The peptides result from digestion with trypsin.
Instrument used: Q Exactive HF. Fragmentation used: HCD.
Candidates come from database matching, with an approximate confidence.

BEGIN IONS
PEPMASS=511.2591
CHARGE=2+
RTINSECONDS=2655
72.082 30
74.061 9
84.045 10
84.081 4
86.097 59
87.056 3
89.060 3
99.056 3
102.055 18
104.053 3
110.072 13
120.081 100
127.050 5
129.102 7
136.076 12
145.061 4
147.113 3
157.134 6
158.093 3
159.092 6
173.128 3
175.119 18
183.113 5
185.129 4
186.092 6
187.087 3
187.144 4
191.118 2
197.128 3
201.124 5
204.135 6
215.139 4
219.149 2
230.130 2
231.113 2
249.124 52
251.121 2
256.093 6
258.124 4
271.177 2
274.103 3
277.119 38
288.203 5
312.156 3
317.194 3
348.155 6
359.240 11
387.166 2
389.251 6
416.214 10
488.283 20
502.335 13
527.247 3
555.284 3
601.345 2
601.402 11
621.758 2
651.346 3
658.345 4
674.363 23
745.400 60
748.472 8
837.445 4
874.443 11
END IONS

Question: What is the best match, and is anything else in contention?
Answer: FEAWEALR
How sure: 0.99

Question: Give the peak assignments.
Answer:
ion	m/z
Imm-E-H2O	84.045
Imm-L/I	86.097
Imm-E	102.055
Imm-F	120.081
AL-CO internal	157.134
y(1)-NH3+	158.093
Imm-W	159.092
y(1)+	175.119
AL internal	185.129
AW-CO internal	230.130
a(2)+	249.124
AW internal	258.124
y(2)-NH3+	271.177
b(2)+	277.119
y(2)+	288.203
b(3)+	348.155
y(3)+	359.240
EAW internal	387.166
y(4)+	488.283
y(5)+	674.363
y(6)+	745.400
y(7)+	874.443
Likely co-fragmented peptide: GSEFVLTIR (2+, m/z 511.29): b(2)+ 145.061, b(3)+ 274.103, y(3)+ 389.251, y(4)+ 502.335, y(5)+ 601.402, y(6)+ 748.472